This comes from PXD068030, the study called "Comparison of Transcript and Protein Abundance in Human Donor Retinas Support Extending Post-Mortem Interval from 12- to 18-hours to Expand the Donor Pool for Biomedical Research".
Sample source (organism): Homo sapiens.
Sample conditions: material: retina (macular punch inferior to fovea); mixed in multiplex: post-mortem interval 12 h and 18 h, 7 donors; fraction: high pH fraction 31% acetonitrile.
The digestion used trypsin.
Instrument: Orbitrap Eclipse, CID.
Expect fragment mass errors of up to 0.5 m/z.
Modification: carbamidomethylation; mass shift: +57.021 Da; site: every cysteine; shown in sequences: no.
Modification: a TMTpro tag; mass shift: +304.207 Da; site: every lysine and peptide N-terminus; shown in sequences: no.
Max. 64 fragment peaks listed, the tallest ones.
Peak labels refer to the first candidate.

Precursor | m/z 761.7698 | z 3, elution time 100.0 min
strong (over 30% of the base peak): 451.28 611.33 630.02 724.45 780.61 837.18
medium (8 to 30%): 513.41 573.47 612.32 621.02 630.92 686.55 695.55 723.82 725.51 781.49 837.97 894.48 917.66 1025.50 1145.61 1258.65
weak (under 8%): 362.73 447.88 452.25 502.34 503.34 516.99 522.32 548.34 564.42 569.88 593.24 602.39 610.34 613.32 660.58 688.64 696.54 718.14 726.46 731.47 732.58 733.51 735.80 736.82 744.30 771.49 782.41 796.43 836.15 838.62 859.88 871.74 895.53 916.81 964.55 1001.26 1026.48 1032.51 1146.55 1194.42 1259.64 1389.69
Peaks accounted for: b13(2+) (837.18); b12(2+) (780.61); y2 (611.33); y3 (724.45); b9(2+) (630.02); y1 (451.28); b11(2+) (723.82); b10(2+) (695.55); b8(2+) (573.47); y3 13C (725.51); y2 13C (612.32); b9-18(2+) (621.02); y5 (894.48); b10-18(2+) (686.55); b9 (1258.65); y6(2+) (513.41); y6 (1025.50); b8 (1145.61); y1 13C (452.25); y5 13C (895.53); b8-18(2+) (564.42); b9 13C (1259.64); b4 (731.47); y7(2+) (569.88); b8 13C (1146.55); b10 (1389.69); b7 (1032.51); b3 (602.39); y6 13C (1026.48); b12-18(2+) (771.49); y3(2+) (362.73); y5(2+) (447.88)
Best hit: VVVEN(+0.98)GELIMGILCK - 95%
PTMs: deamidation on N5; Precursor error: +0.0 ppm; Explained intensity: 80%; Bonds covered: 10 of 14; Protein match: DNA-directed RNA polymerase II subunit RPB1 (POLR2A, P24928)